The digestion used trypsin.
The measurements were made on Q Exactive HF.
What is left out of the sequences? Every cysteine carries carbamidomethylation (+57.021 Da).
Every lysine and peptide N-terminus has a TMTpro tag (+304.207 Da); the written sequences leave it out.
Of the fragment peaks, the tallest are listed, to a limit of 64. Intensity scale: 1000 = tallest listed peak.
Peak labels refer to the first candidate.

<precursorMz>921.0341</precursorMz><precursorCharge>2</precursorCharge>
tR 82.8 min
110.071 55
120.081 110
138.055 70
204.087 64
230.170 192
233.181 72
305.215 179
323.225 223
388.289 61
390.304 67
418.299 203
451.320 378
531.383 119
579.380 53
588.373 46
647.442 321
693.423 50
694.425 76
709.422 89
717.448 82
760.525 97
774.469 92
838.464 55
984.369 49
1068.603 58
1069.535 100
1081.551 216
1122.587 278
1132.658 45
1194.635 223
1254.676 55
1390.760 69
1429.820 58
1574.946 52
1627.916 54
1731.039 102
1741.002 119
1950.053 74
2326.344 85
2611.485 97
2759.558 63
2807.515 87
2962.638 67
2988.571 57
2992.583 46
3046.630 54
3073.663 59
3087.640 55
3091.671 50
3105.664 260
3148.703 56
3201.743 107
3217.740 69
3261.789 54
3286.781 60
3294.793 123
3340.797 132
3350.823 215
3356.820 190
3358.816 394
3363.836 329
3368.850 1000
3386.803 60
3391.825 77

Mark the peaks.
451.320: y1, 647.442: y3, 760.525: y4, 1132.658: y7, 709.422: b4, 838.464: b5, 1081.551: b7, 1194.635: b8, 1390.760: b10, 120.081: immonium F, 305.215: tag ion

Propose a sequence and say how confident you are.
SFAVEQDIPVK (98%)

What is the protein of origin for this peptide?
Alpha-1-macroglobulin (A1m, Q63041), residues 1454 to 1464 (other genes whose proteins hold it: 1).